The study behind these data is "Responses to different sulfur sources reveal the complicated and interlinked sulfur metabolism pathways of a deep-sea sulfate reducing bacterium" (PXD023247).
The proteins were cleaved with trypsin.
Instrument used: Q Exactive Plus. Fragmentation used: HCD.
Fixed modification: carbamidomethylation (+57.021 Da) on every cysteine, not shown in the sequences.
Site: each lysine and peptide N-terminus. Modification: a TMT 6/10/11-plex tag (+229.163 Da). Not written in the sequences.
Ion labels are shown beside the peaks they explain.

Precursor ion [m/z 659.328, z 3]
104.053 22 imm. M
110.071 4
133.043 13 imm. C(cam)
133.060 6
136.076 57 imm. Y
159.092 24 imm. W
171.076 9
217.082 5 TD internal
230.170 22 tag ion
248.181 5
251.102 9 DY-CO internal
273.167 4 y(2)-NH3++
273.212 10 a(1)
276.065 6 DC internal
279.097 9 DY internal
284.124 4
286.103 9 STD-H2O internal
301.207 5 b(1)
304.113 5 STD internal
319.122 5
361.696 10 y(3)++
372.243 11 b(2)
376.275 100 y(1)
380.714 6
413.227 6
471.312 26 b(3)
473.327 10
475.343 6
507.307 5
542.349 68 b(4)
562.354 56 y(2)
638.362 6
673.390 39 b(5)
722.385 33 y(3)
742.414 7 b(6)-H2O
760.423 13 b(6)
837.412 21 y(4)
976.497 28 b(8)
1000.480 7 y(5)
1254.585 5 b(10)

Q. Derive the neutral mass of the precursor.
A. Computed: 1974.962 Da. Method: (m/z − 1.00728) × 3.

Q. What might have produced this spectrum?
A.
* AAVAMSTDYDCWK (prob. 99%)

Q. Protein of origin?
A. Purine nucleoside phosphorylase (E8L03_03545, A0ABX6NBT3), residues 203 to 215 (other genes whose proteins hold it: 1).

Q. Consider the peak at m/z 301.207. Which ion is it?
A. Ion b(1) is the peak at m/z 301.207: the first residue (A), charge 1+.

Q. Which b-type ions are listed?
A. b1, b2, b3, b4, b5, b6, b8 and b10.

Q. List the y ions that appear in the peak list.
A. y1, y2, y3, y4 and y5.